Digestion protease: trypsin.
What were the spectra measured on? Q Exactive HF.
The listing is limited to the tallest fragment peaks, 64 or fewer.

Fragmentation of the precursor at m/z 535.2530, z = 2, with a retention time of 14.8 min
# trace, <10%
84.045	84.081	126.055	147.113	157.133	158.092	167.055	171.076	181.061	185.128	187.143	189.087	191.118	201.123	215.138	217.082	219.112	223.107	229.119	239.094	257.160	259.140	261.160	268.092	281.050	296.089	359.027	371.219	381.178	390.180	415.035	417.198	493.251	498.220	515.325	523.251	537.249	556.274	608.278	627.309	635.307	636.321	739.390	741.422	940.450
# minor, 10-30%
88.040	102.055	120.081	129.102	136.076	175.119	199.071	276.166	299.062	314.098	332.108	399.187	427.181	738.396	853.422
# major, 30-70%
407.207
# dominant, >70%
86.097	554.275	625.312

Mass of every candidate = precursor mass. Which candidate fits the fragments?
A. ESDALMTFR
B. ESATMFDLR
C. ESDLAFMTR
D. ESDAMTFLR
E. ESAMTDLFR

Answer: C
The matched b and y ions number 7 for A, 4 for B, 10 for C, 6 for D and 4 for E.

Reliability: confident
Fragment assignments: y1 175.119 | y2 276.166 | y3 407.207 | y4 554.275 | y5 625.312 | y6 738.396 | y7 853.422 | y8 940.450 | b2 217.082 | b3 332.108 | y1-NH3 158.092 | y2-NH3 259.140 | y3-NH3 390.180 | y4-NH3 537.249 | b2-H2O 199.071 | b3-H2O 314.098 | b4-H2O 427.181 | b5-H2O 498.220 | a1 102.055 | a2 189.087 | internal LA-CO 157.133 | internal LA 185.128 | internal AF-CO 191.118 | internal DL-CO 201.123 | internal AF 219.112 | internal DL 229.119 | imm. E-H2O 84.045 | imm. L/I 86.097 | imm. D 88.040 | imm. F 120.081